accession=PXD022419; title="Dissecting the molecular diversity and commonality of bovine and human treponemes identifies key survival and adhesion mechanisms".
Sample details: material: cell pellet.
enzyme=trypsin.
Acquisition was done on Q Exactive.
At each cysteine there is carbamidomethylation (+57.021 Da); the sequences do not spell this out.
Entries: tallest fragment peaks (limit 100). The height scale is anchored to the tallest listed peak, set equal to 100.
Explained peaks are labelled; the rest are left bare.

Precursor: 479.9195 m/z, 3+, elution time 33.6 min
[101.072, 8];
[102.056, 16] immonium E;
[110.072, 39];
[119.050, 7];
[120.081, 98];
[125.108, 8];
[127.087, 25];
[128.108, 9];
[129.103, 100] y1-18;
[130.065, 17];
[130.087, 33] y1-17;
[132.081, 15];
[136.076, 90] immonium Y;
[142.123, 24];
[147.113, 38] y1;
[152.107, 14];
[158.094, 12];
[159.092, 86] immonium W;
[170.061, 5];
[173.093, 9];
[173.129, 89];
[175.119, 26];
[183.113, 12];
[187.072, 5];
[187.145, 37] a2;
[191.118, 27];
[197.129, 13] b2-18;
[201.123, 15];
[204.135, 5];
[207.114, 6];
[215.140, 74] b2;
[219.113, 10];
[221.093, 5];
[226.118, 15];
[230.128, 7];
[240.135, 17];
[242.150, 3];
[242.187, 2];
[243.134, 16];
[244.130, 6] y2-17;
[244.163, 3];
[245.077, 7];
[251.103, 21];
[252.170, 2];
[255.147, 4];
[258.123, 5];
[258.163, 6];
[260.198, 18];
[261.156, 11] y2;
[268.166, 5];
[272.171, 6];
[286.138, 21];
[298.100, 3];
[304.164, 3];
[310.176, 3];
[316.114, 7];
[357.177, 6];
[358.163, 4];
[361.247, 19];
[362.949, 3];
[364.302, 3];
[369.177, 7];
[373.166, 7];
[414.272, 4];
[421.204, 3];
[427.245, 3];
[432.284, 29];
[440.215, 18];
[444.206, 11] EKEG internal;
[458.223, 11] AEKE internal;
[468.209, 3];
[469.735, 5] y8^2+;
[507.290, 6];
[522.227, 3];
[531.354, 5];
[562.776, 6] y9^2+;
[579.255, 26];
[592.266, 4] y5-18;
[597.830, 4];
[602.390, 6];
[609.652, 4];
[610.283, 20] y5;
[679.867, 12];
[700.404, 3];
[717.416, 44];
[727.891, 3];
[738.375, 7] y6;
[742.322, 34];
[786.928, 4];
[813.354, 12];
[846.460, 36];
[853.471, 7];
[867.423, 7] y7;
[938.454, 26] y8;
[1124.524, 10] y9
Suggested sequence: LTVWAEKEGYNK, 0.99
Elemental formula: C66H100N16O20 | Matched intensity: 38% | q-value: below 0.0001 | Protein: Polymorphic outer membrane protein (HMPREF9195_00209, A0AA87NVD5) | Order not shown by the fragments: L1-T2, E8-Y10
Apparently also in the isolation window: IEDAVATLK [z=2] - b2 at 243.134, y2 at 260.198, b3 at 358.163, y3 at 361.247, y4 at 432.284, y5 at 531.354, y6 at 602.390, y7 at 717.416, y8 at 846.460